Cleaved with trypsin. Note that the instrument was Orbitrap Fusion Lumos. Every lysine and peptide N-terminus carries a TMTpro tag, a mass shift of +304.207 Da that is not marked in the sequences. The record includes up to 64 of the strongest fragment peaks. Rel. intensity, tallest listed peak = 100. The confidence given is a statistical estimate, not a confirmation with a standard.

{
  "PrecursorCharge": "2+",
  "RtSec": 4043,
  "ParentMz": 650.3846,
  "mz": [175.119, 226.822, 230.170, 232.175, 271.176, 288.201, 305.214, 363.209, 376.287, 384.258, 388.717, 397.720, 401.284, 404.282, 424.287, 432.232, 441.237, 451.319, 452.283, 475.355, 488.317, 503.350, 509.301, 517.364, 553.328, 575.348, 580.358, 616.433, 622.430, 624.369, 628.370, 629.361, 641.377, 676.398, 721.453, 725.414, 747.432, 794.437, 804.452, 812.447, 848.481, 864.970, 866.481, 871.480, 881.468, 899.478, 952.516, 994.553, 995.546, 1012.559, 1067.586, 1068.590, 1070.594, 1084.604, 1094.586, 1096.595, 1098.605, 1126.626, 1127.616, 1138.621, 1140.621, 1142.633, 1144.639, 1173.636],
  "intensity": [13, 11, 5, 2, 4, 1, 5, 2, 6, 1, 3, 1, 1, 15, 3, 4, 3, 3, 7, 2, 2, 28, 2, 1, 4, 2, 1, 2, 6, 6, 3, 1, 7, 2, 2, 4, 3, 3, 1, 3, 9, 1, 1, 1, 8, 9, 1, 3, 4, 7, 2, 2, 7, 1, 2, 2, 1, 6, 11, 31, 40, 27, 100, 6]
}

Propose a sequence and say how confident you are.
FTATSSLLR
Estimated confidence: secure, 99%

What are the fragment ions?
  175.119 y1
  271.176 y2-NH3
  288.201 y2
  305.214 whole tag
  384.258 y3-NH3
  401.284 y3
  424.287 a1
  452.283 b1
  488.317 y4
  553.328 b2
  575.348 y5
  624.369 b3
  641.377 parent-H2O++
  676.398 y6
  725.414 b4
  747.432 y7
  794.437 b5-H2O
  812.447 b5
  848.481 y8
  871.480 a6
  881.468 b6-H2O
  899.478 b6
  994.553 b7-H2O
  1012.559 b7

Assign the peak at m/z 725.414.
The peak at m/z 725.414 is assigned to b4, which represents the first 4 residues (FTAT), charge 1+.

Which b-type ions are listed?
b1, b2, b3, b4, b5, b6 and b7.

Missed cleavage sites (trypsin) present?
No.

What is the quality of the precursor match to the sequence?
The mass error is +2.1 ppm, as the calculated m/z is 650.3832.